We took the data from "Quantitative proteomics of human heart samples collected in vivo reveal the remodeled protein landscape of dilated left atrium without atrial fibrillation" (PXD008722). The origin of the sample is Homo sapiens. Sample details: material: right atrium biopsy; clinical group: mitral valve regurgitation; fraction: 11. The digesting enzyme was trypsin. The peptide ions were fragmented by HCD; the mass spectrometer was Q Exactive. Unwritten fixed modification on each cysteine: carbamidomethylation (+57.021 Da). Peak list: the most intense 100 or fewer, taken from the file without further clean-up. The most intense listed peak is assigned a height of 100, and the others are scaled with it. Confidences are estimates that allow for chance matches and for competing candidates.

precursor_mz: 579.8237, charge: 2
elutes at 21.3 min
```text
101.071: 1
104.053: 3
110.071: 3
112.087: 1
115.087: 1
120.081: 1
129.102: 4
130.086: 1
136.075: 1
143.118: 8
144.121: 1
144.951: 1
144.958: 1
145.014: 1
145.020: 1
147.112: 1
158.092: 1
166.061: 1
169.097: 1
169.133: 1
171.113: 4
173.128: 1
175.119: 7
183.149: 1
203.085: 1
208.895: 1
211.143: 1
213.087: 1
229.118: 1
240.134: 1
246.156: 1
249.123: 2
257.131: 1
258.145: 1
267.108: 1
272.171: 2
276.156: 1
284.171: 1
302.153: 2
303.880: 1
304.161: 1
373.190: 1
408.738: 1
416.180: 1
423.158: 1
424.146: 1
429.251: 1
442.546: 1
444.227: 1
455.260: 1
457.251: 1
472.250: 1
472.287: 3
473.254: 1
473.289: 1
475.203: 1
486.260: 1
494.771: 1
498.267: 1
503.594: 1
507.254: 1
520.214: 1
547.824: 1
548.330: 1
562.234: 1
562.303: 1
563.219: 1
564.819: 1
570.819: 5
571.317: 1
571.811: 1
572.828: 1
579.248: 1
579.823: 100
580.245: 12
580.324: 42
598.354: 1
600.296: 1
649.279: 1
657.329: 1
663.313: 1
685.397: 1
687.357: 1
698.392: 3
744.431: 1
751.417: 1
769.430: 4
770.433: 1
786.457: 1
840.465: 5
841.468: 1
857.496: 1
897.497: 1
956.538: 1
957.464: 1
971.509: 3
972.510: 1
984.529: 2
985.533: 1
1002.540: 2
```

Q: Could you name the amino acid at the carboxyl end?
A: It is arginine (R).

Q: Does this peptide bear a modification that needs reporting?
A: The answer is no.

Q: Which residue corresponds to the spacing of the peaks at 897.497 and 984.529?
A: They sit 87.032 apart, and that matches serine (S) (residue mass 87.032).

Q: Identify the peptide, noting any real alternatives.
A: GIMAASRPLSR
P(correct): 99%
Next best: none in contention

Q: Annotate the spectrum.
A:
| m/z | ion |
|---|---|
| 175.119 | y1 |
| 472.287 | y4 |
| 786.457 | y7 |
| 857.496 | y8 |
| 429.251 | y8 2+ |
| 494.771 | y9 2+ |
| 171.113 | b2 |
| 302.153 | b3 |
| 373.190 | b4 |
| 444.227 | b5 |
| 687.357 | b7 |
| 897.497 | b9 |
| 984.529 | b10 |
| 158.092 | y1-NH3 |
| 455.260 | y4-NH3 |
| 698.392 | y6-NH3 |
| 769.430 | y7-NH3 |
| 840.465 | y8-NH3 |
| 971.509 | y9-NH3 |
| 486.260 | y9-NH3 2+ |
| 143.118 | a2 |
| 956.538 | a10 |
| 570.819 | prec-H2O 2+ |
| 579.823 | prec 2+ |
| 183.149 | internal-PL-CO |
| 203.085 | internal-MA |
| 211.143 | internal-PL |
| 104.053 | M immonium |
| 112.087 | R-NH3 immonium |
| 144.121 | a2 13C |
| 473.289 | y4 13C |
| 571.317 | prec-H2O 2+ 13C |
| 580.324 | prec 2+ 13C |
| 770.433 | y7-NH3 13C |
| 841.468 | y8-NH3 13C |
| 972.510 | y9-NH3 13C |
| 985.533 | b10 13C |